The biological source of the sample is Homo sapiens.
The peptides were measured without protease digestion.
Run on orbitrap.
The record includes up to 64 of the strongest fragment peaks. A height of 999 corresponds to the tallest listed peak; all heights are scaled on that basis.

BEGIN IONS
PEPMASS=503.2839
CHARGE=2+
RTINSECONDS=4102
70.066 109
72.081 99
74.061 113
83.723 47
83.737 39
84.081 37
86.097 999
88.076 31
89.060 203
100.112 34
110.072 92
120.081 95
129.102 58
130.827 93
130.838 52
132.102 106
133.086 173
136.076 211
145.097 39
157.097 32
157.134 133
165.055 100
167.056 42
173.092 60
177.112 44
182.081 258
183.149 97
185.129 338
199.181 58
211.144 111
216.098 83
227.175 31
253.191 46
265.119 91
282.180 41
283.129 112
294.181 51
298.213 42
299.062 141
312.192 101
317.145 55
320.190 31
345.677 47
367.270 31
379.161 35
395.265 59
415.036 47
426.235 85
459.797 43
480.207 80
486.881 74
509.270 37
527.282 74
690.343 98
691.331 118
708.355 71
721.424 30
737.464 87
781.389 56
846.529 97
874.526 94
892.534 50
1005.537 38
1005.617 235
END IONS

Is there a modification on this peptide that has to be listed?
No modifications to list.

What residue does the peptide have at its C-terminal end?
Tyrosine (Y)

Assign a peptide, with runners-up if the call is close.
{"LAIPITNTY": "confident"}

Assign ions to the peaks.
m/z 182.081: y1
m/z 283.129: y2
m/z 708.355: y6
m/z 185.129: b2
m/z 298.213: b3
m/z 395.265: b4
m/z 265.119: y2-H2O
m/z 379.161: y3-H2O
m/z 480.207: y4-H2O
m/z 690.343: y6-H2O
m/z 691.331: y6-NH3
m/z 157.134: a2
m/z 367.270: a4
m/z 183.149: internal-IP-CO
m/z 211.144: internal-IP
m/z 216.098: internal-TN
m/z 282.180: internal-AIP
m/z 294.181: internal-PIT-H2O
m/z 312.192: internal-PIT
m/z 317.145: internal-TNT
m/z 426.235: internal-PITN
m/z 527.282: internal-PITNT
m/z 70.066: Imm-P
m/z 74.061: Imm-T
m/z 86.097: Imm-L/I
m/z 136.076: Imm-Y

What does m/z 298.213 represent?
m/z 298.213 is assigned as b3, that is, the first 3 residues (LAI), charge 1+.

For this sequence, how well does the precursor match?
Theoretical m/z 503.2844; mass error -1.0 ppm.

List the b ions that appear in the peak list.
b2, b3 and b4.

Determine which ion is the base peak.
The ion Imm-L/I accounts for m/z 86.097: the immonium ion of leucine or isoleucine.